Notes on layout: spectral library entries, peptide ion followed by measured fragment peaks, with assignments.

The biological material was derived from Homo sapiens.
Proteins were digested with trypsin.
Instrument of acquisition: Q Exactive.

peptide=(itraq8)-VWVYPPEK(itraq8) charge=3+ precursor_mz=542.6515
130.065=10%
136.076=100% "imm Y"
139.087=6%
141.093=8%
143.100=17%
145.100=19%
145.110=7%
147.109=9%
149.117=6%
153.109=6%
159.092=11% "imm W"
163.111=7%
199.108=8% "internal PE-CO"
201.183=28%
203.184=8%
205.191=7%
213.087=7%
219.193=23%
227.102=8% "internal PE"
230.114=13%
259.093=6%
305.209=21% "whole tag"
339.209=31% "y3++"
376.284=10% "a1"
387.736=37% "y4++"
403.277=6%
404.278=79% "b1"
418.294=11%
451.315=48% "y1"
479.773=12%
546.365=11%
562.360=19% "a2"
564.401=6%
580.356=17% "y2"
590.357=59% "b2"
661.432=10% "a3"
677.410=38% "y3"
689.425=39% "b3"
774.464=22% "y4"
775.446=8%
ID confidence: confident

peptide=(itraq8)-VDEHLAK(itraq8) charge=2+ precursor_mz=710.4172
110.071=36% "imm H"
132.068=13%
139.087=14%
141.093=22%
141.102=15%
143.100=35%
145.100=53%
145.110=14%
147.108=24%
158.081=9%
159.104=15%
160.088=56%
161.110=19%
162.094=58%
163.098=74%
163.111=46%
175.119=14%
201.183=100%
203.183=36%
205.190=19%
219.193=45%
221.194=11%
223.200=9%
305.208=25% "whole tag"
321.137=8%
323.220=8%
376.243=11%
376.288=9% "a1"
404.278=40% "b1"
451.315=29% "y1"
491.273=18%
519.305=25% "b2"
522.355=10% "y2"
525.813=9%
541.336=12%
648.347=13% "b3"
661.904=9%
785.403=11% "b4"
1115.615=19%
1116.589=8%
ID confidence: probable

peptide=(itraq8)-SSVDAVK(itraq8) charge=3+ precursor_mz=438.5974
102.055=8%
129.102=8%
141.093=12%
143.101=29%
145.100=31%
145.110=10%
147.109=17%
153.108=36%
159.076=8%
160.088=15%
162.095=14%
163.111=11%
175.119=10%
201.181=62%
203.184=22%
205.190=8%
215.121=8%
219.191=41%
221.194=12%
281.184=8%
305.208=23%
374.229=25%
375.256=14%
376.246=32%
392.241=13% "b1"
418.294=9%
451.315=100% "y1"
461.261=21% "b2-H2O"
465.237=18%
472.307=21%
479.274=20% "b2"
536.274=11%
550.389=9% "y2"
562.346=15%
571.369=7%
605.295=20%
623.306=13%
693.368=43% "b4"
733.474=8%
764.406=12% "b5"
ID confidence: confident

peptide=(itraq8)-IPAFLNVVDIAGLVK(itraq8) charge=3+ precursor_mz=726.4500
101.071=9%
102.055=12%
104.053=16%
110.071=23%
136.076=45%
141.093=16%
141.102=16%
143.100=23%
145.100=26%
147.108=16%
159.091=20%
162.094=13%
175.119=21%
201.182=52%
203.182=29%
205.190=8%
219.193=37%
221.193=16%
228.133=15%
230.247=66%
242.149=14% "internal IAG"
253.079=8%
255.086=26%
257.092=18%
259.093=28%
274.274=93%
305.208=27% "whole tag"
418.293=100% "b1"
451.314=91% "y1"
530.327=23%
543.291=19% "internal PAFLN"
548.368=22%
550.385=26% "y2"
564.399=9%
586.383=14% "b3"
600.337=17%
720.490=21% "y4"
733.451=30% "b4"
960.571=18% "b6"
1273.732=8% "b9"
ID confidence: confident